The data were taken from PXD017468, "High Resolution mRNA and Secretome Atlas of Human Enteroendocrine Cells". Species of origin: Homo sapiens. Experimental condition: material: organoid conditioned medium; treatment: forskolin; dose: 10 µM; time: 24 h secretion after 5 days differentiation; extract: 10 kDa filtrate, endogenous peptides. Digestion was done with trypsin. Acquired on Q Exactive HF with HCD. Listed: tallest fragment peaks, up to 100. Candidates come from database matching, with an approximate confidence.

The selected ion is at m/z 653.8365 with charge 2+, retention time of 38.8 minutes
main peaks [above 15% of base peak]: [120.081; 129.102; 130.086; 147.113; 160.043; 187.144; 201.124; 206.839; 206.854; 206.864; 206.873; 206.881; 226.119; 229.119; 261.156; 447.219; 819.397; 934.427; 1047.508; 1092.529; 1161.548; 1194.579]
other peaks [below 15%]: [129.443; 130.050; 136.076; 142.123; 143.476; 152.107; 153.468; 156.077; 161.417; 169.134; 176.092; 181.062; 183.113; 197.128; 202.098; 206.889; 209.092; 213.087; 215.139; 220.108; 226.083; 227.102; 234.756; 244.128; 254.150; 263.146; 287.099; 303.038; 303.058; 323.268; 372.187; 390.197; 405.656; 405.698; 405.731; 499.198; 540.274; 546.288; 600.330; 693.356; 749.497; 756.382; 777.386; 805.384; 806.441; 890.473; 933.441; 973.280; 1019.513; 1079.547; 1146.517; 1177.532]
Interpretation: LTGGGDLFVGNEK
Estimated confidence: 95%
Next best: none close
Calculated mass: 1305.6565 Da
Matched intensity: 31%
Bond coverage: 7 of 12
Protein match: Keratin, type I cytoskeletal 20 (KRT20, P35900)
Species: Homo sapiens
Measured neutral mass: 1305.658 Da
Order not shown by the fragments: L1-T2, G3-D6, N11-E12
Annotation: {"y1": 147.113, "y3": 390.197, "y4": 447.219, "y5": 546.288, "y6": 693.356, "y7": 806.441, "y11": 1092.529, "b2": 215.139, "y1-H2O": 129.102, "y1-NH3": 130.086, "y3-H2O": 372.187, "b2-H2O": 197.128, "b3-H2O": 254.150, "a2": 187.144, "internal GGGD": 287.099, "imm(F)": 120.081}